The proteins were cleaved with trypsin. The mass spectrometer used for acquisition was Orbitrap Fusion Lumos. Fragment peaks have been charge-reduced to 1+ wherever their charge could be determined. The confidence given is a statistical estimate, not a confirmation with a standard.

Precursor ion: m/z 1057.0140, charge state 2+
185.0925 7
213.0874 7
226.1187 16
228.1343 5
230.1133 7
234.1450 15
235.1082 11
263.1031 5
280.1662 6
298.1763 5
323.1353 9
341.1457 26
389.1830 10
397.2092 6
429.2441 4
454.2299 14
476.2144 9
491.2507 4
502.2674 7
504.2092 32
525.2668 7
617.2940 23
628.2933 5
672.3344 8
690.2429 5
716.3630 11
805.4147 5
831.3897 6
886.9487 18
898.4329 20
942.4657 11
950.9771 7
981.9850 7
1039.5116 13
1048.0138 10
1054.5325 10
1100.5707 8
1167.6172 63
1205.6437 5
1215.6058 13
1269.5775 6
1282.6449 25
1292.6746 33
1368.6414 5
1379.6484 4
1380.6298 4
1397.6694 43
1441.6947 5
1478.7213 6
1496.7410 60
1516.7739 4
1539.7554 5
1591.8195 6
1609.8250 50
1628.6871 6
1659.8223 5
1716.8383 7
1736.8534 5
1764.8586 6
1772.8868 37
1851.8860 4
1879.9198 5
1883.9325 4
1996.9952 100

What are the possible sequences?
* DPQYLVDDLRPEFAGYSK: firm, 99%

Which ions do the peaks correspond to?
- 1167.6172: y10
- 1496.7410: y13
- 1609.8250: y14
- 1397.6694: y12
- 1772.8868: y15
- 504.2092: b4
- 341.1457: b3
- 1282.6449: y11
- 617.2940: b5
- 898.4329: y8
- 886.9487: y15^2
- 226.1187: internal PQ
- 234.1450: y2
- 454.2299: y4
- 1215.6058: b10
- 942.4657: y16-NH3^2
- 716.3630: b6
- 1054.5325: y9
- 1048.0138: precursor-H2O^2
- 389.1830: internal PQY
- 323.1353: b3-H2O
- 476.2144: a4
- 672.3344: y6
- 1716.8383: b15
- 213.0874: b2
- 950.9771: y16^2
- 525.2668: y5
- 185.0925: a2
- 502.2674: internal PQYL
- 397.2092: y3
- 831.3897: b7
- 1591.8195: y14-H2O
- 1478.7213: y13-H2O
- 1441.6947: b12
- 805.4147: y14^2
- 491.2507: internal YLVD
- 1883.9325: y16-NH3